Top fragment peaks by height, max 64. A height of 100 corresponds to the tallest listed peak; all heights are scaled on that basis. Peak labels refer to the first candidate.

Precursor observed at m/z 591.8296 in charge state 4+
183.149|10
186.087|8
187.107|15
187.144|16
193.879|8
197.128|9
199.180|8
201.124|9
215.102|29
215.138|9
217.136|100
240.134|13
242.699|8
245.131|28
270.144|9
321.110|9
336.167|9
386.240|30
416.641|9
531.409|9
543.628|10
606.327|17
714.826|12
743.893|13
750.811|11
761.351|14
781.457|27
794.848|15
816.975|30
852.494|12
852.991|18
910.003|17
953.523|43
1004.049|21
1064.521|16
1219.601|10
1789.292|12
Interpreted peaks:
386.240,y4
781.457,y14++
816.975,y15++ +A
852.494,y16++ +A
910.003,y17++ +D
953.523,y18++ +S
1004.049,y19++ +T
245.131,b2 +MI
201.124,y2-NH3
217.136,a2
187.107,internal-DV-CO
187.144,internal-LT-CO
197.128,internal-LT-H2O
215.102,internal-DV
215.138,internal-LT
240.134,internal-PAA
852.991,y16++ iso1
Call: MILTSDAATILRELDVVHPAAK
Confidence in the match: fairly high
Modifications: none
Elemental formula: C104H178N28O32S
Precursor mass error: +0.4 ppm
Intensity explained: 66%
Protein: T-complex protein 1 subunit theta-like protein (CTHT_0026160, G0S6B5)
Position in protein: 62-83
Taxon: Chaetomium thermophilum
Precursor neutral mass: 2363.289 Da

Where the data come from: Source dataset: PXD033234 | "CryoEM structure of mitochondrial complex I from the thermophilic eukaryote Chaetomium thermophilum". In terms of species, the sample is from Thermochaetoides thermophila. The sample: material: purified mitochondrial complex I. For digestion, trypsin was used. Instrument used: Orbitrap Fusion Lumos. Fragmentation used: HCD.